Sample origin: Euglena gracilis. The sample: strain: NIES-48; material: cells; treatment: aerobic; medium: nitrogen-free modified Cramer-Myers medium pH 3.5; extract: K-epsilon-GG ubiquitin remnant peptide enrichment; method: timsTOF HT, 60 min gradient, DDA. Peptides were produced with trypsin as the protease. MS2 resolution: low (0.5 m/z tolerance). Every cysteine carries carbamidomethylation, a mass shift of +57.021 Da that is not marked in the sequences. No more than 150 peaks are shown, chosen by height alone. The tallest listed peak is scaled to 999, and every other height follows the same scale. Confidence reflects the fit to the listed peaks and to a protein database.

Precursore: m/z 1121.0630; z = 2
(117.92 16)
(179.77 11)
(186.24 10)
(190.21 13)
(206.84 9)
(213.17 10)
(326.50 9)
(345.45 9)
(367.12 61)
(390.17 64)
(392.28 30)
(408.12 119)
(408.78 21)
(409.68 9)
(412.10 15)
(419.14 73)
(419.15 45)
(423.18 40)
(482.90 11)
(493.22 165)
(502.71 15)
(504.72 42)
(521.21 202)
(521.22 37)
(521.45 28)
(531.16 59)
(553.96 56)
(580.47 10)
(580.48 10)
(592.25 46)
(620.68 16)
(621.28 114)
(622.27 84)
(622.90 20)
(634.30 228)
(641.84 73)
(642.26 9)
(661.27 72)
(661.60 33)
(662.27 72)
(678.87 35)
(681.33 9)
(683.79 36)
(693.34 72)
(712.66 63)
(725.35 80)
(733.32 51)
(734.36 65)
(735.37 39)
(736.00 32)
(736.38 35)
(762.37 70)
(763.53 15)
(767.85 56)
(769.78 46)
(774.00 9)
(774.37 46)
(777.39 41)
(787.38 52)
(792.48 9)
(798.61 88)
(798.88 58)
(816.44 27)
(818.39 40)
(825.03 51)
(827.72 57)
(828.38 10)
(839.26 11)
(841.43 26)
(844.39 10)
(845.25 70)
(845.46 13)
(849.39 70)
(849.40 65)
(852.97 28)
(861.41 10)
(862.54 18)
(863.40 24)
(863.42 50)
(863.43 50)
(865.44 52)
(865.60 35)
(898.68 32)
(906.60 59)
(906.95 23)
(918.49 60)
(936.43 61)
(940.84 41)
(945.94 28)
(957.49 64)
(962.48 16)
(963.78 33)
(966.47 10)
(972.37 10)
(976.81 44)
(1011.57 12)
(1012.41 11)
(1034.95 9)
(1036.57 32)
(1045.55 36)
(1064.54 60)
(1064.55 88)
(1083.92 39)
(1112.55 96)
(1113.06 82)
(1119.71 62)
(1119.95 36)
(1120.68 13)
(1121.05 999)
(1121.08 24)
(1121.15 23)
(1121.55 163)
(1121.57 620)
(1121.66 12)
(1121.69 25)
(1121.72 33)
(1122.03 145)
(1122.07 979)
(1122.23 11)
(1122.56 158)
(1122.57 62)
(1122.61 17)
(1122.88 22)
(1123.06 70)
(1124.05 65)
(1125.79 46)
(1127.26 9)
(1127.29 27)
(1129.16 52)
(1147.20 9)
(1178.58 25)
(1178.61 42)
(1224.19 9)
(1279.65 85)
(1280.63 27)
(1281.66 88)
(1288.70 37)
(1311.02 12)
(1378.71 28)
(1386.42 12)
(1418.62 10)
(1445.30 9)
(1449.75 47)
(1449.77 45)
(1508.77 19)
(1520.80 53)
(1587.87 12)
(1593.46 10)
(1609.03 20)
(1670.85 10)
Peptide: MFEIISAAVTK[+114.0429]SDLQSCVK, probability 99%
Modified residues: a diglycine remnant of ubiquitin on K11 | Elemental formula: C96H161N25O32S2 | Monoisotopic mass: 2240.1181 Da | Bond coverage: 13 of 18 | From protein: Small ribosomal subunit protein eS1 (A0A7L5NWN2) | Position in protein: 166-184 | Neutral mass: 2240.111 Da | Stretches of unproven order: M1-E3, S16-K19
Ion assignments: 390.17 b3-H2O, 408.12 b3, 493.22 y4, 521.21 b4, 621.28 y5, 634.30 b5, 693.34 a6, 725.35 y12²⁺, 734.36 y6, 735.37 y6 13C, 774.37 b7-H2O, 792.48 b7, 845.46 b8-H2O, 849.39 y7, 863.42 b8, 936.43 y8, 962.48 b9, 1045.55 b10-H2O, 1178.61 y9, 1279.65 y10, 1280.63 y10 13C, 1288.70 b11-NH3, 1378.71 y11, 1449.75 y12, 1520.80 y13